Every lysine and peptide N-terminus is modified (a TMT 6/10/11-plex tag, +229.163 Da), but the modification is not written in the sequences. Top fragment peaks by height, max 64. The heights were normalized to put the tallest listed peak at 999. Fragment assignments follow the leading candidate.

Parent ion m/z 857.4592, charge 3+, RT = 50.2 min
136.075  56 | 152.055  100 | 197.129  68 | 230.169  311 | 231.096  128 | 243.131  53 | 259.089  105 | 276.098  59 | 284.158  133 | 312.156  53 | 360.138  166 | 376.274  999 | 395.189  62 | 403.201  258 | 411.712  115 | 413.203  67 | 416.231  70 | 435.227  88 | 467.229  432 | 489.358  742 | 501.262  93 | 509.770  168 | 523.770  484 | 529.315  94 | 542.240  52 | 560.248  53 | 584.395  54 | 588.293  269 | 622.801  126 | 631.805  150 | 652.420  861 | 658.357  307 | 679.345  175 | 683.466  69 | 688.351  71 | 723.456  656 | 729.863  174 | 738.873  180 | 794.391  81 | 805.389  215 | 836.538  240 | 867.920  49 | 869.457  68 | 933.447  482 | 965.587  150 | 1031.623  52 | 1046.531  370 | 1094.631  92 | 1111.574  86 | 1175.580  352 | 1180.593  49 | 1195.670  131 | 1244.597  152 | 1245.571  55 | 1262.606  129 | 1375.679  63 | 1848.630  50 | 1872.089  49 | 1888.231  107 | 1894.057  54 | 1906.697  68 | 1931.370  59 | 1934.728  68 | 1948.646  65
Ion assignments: 136.075 is imm Y | 230.169 is cleaved tag | 231.096 is internal-TE | 243.131 is internal-LE | 259.089 is internal-EE | 276.098 is internal-M(ox)Q | 360.138 is internal-TEE | 376.274 is y1 | 416.231 is b2 | 489.358 is y2 | 529.315 is b3 | 652.420 is y3 | 658.357 is b4 | 723.456 is y4 | 805.389 is b5 | 836.538 is y5 | 869.457 is b6-CH4SO | 933.447 is b6 | 965.587 is y6 | 1046.531 is b7 | 1094.631 is y7 | 1111.574 is b8-CH4SO | 1175.580 is b8 | 1195.670 is y8 | 1244.597 is b9-H2O | 1245.571 is b9-NH3 | 1262.606 is b9 | 1375.679 is b10
Candidates, best first: {"ADLEM(ox)QIESLTEELAYLK": "90%"}
PTMs: oxidation on M5
Chemical formula: C108[13C]8H190N22[15N]2O38S
Bonds covered: 16 of 17
Measured neutral mass: 2569.356 Da
Stretches of unproven order: A1-D2

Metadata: Digestion enzyme: trypsin. MS2 fragmentation method: HCD.